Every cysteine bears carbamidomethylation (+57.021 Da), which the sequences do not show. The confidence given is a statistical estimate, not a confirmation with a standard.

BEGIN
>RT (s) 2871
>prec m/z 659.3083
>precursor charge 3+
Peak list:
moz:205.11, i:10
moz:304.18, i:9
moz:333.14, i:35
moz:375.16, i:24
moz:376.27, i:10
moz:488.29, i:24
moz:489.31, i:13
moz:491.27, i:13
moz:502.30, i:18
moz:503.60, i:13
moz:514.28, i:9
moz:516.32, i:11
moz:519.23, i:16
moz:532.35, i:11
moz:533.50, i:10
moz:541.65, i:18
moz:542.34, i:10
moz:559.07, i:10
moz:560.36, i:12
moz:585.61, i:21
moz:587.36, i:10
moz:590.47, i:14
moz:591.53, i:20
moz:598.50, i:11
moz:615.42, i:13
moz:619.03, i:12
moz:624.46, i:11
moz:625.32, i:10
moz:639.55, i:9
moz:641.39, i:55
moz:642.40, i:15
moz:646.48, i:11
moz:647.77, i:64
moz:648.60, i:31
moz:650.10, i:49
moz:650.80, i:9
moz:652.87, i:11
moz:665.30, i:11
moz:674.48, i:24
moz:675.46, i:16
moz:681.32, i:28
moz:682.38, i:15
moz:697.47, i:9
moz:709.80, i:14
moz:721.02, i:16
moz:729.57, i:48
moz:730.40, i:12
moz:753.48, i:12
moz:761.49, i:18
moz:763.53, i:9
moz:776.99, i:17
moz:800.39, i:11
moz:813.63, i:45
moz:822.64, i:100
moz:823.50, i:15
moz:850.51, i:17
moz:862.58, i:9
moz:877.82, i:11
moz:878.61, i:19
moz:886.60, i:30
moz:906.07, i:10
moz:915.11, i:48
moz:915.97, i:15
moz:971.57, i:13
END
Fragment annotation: y13++ (822.64) | y11++ (647.77) | y12++ (729.57) | y15++ (915.11) | b3+ (333.14) | y14++ (886.60) | y6+ (681.32) | y9++ (541.65) | b4+ or y4-H2O+ (519.23) | y10++ (598.50) | b5-NH3+ (665.30) | b8++ (516.32) | b2+ (205.11)
Interpretation: FGQWYVLHTYSGM[Oxidation]ENK (very high)
Formula: C91H126N22O26S; Precursor error: +4.9 ppm; Matched intensity: 35%; Cleavages seen: 9 of 15; Protein match: Transcription termination/antitermination protein NusG (nusG, U1EU03); Measured neutral mass: 1974.903 Da

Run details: Origin (species): Cutibacterium granulosum DSM 20700. The peptides result from digestion with trypsin. Run on Orbitrap Fusion Lumos, fragmented with CID. Fragment tolerance: 0.5 m/z.